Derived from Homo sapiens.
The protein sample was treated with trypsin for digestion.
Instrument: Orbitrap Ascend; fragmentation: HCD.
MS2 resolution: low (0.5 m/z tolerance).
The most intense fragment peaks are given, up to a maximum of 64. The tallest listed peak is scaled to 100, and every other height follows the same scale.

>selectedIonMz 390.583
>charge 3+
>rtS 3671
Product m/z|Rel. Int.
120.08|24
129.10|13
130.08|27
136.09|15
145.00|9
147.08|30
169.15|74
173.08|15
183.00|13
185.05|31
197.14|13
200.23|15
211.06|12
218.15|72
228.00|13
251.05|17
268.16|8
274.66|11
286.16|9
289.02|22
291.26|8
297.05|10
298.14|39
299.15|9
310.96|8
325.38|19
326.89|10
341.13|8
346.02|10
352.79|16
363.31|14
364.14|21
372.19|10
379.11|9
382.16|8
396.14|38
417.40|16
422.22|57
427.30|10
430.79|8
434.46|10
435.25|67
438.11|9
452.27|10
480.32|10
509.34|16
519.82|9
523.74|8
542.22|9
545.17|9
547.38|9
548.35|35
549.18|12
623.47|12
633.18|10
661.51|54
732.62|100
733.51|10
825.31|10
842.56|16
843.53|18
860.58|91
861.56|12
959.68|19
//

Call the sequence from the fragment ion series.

The precursor, m/z 390.583 with charge state 3+, has neutral mass 1168.727 Da.

y ladder, starting at 19.018 for water plus a proton, read from the C-terminus:
y 185.05: +166.03 = a gap that this step does not resolve
y 298.14: +113.09 = L/I
y 435.25: +137.11 = H
y 548.35: +113.10 = L/I
y 661.51: +113.16 = L/I
y 732.62: +71.11 = A
y 860.58: +127.96 = K/Q
y 959.68: +99.10 = V
How far from the last y ion to MH+? 210.05 = possibly L/I + P (order not shown)

Result: (210.05 Da)V(K/Q)ALLHL(166.03 Da), incomplete where a mass is shown. Mass does not tell L from I, so L stands for either.

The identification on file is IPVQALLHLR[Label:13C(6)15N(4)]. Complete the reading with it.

210.05 = IP (calculated 210.137)
166.03 = R[Label:13C(6)15N(4)] (calculated 166.109)
Whole peptide: calculated 1168.732 Da, measured 1168.727.

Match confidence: very high, 99%
Annotation:
  732.62 y6
  860.58 y7
  218.15 y3++
  435.25 y3
  661.51 y5
  298.14 y2
  548.35 y4
  185.05 y1
  959.68 y8
  843.53 y7-NH3
  509.34 b5
  549.18 y4 13C
  861.56 y7 13C
  274.66 y4++
  480.32 y8++
  733.51 y6 13C
  430.79 y7++